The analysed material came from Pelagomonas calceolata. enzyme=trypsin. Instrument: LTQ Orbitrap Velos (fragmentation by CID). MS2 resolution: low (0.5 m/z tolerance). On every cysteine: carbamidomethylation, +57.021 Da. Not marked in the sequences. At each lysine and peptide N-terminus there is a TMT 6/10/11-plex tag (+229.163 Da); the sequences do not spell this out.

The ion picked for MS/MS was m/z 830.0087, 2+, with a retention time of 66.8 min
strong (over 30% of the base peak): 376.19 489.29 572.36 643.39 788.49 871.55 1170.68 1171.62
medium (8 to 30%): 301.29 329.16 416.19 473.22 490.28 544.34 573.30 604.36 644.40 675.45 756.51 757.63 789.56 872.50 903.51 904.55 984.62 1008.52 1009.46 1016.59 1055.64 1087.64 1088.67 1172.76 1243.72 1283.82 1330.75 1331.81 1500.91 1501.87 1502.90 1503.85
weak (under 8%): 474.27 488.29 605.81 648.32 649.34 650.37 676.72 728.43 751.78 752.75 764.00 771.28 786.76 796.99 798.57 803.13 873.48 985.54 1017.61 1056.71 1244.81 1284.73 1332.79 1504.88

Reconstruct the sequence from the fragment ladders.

With m/z 830.0087 and charge 2+, the precursor has a neutral mass of 1658.003 Da.

y ions, from the C-terminus, starting at water plus a proton (19.018):
y1 376.19: +357.17 = K(+229.16)
y2 489.29: +113.10 = L/I
y3 604.36: +115.07 = D
y4 675.45: +71.09 = A
y5 788.49: +113.04 = L/I
y6 903.51: +115.02 = D
y7 1016.59: +113.08 = L/I
y8 1087.64: +71.05 = A
y? 1243.72: +156.08 = tentatively R, or G + V, order unknown
y? 1330.75: +87.03 = S
How far from the last y ion to MH+? 328.26 = V with the terminal +229.16

b series, reading in from the N-terminus, initial value a proton (1.007):
b1 329.16: +328.15 = V with the terminal +229.16
b2 416.19: +87.03 = S
b3 473.22: +57.03 = G
b4 572.36: +99.14 = V
b5 643.39: +71.03 = A
b6 756.51: +113.12 = L/I
b7 871.55: +115.04 = D
b8 984.62: +113.07 = L/I
b9 1055.64: +71.02 = A
b10 1170.68: +115.04 = D
b11 1283.82: +113.14 = L/I
Remainder from the last b ion to MH+ minus water: 357.18 = K(+229.16)

The assignment is VSGVALDLADLK, and calculation gives its mass as 1658.002 Da. The masses do not tell L from I, so that choice is not read from the ladders.

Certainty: 0.99
Ion assignments: 301.29 is a1, 329.16 is b1, 376.19 is y1, 416.19 is b2, 473.22 is b3, 474.27 is b3 M+1, 489.29 is y2, 490.28 is y2 M+1, 544.34 is a4 or y8++, 572.36 is b4, 573.30 is b4 M+1, 604.36 is y3, 643.39 is b5, 644.40 is b5 M+1, 675.45 is y4, 728.43 is a6, 756.51 is b6, 757.63 is b6 M+1, 788.49 is y5, 789.56 is y5 M+1, 871.55 is b7, 872.50 is b7 M+1, 903.51 is y6, 904.55 is y6 M+1, 984.62 is b8, 985.54 is b8 M+1, 1016.59 is y7, 1017.61 is y7 M+1, 1055.64 is b9, 1056.71 is b9 M+1, 1087.64 is y8, 1088.67 is y8 M+1, 1170.68 is b10, 1171.62 is b10 M+1, 1243.72 is y10, 1244.81 is y10 M+1, 1283.82 is b11, 1284.73 is b11 M+1, 1330.75 is y11, 1331.81 is y11 M+1